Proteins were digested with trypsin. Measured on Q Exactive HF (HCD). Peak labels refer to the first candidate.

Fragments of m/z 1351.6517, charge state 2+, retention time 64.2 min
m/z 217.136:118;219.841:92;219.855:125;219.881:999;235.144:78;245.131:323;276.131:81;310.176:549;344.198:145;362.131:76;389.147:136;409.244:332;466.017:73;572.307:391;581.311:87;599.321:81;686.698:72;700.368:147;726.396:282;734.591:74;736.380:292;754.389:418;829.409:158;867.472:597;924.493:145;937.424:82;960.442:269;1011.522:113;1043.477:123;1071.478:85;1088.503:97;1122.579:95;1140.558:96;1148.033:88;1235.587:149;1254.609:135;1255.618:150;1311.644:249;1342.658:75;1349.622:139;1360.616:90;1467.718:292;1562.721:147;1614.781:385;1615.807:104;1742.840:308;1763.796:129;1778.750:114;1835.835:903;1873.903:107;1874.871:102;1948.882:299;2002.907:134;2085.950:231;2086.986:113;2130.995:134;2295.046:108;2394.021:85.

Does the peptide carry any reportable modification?
The answer is no.

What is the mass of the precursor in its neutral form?
2701.289 Da, calculated as (m/z − 1.00728) × 2.

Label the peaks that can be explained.
y2 +YK 310.176
y3 +V 409.244
y4 +Y 572.307
y5 +Q 700.368
y6 +E 829.409
y7 +M 960.442
y8 +Q 1088.503
y9 +F 1235.587
y10 +N 1349.622
y12 +NV 1562.721
y15 +GSE 1835.835
y16 +L 1948.882
y17 +H 2085.950
y17(2+) 1043.477
b2 +ML 245.131
b3 +V 344.198
b7 754.389
b8 +L 867.472
b9 +G 924.493
b10 +S 1011.522
b11 +E 1140.558
b12 +N 1254.609
b14 +VN 1467.718
b15 +F 1614.781
b16 +Q 1742.840
b17 +M 1873.903
b18 +E 2002.907
b19 +Q 2130.995
y8-NH3 1071.478
b6-H2O 599.321
b7-H2O 736.380
b11-H2O 1122.579
a2 217.136
a7 726.396
prec-H2O(2+) 1342.658
int. FQ 276.131
int. QME 389.147
b12 13C 1255.618

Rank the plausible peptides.
MLVATTHLGSENVNFQMEQYVYK [near certain]

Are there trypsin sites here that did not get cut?
Count: 0.